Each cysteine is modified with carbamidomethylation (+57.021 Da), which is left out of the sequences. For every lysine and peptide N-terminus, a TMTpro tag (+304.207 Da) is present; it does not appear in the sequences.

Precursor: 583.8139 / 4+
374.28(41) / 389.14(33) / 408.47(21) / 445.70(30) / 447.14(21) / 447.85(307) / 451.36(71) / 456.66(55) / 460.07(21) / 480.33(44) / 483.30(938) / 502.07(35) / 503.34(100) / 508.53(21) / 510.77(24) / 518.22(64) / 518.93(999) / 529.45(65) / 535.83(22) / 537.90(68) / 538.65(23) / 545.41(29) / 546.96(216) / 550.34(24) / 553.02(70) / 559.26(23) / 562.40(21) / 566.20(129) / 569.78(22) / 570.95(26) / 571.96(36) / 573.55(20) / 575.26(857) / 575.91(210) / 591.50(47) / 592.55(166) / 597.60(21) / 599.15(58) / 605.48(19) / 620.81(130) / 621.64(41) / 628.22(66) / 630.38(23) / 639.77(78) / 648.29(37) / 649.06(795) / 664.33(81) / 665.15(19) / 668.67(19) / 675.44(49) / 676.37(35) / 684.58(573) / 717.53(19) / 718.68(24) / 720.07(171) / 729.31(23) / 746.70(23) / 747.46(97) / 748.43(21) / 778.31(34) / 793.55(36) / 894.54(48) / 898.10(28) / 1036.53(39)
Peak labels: 451.36 (y1 +K); 591.50 (y3 +AS[Dehydrated]); 546.96 (y8^2); 575.26 (y9^2 +G); 649.06 (y10^2 +F); 684.58 (y11^2 +A); 720.07 (y12^2 +A); 793.55 (y13^2 +F); 747.46 (b4); 894.54 (b5 +F); 447.85 (b5^2); 483.30 (b6^2 +A); 1036.53 (b7 +A); 518.93 (b7^2); 592.55 (b8^2 +F); 620.81 (b9^2 +G); 664.33 (b10^2 +S); 566.20 (y9-18^2); 503.34 (y2-17 or y7^2); 748.43 (b4 isotope)
Putative peptide: ELEAFAAFGSDLDAAS[Dehydrated]K (prob. 0.65) / ELEAFAAFGSDLD[Dehydrated]AASK (prob. 0.20)
These differ only in where the modification sits.
Source protein: ATP synthase subunit alpha (atpA, A0A5P2ANE4)
Position in protein: 403-419
Measured neutral mass: 2331.226 Da

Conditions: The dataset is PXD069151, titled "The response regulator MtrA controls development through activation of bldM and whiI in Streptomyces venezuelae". Sample organism: Streptomyces venezuelae. Experimental condition: strain: NRRL B-65442; material: mycelium from agar colonies; time: 5 days; mixed channels: wild type and mtrA deletion, each on MYM agar and R2YE agar; genome: NZ_CP018074.1. Proteolysis was carried out with trypsin. MS instrument: Orbitrap Eclipse | fragmentation: CID. Fragment tolerance: 0.5 m/z.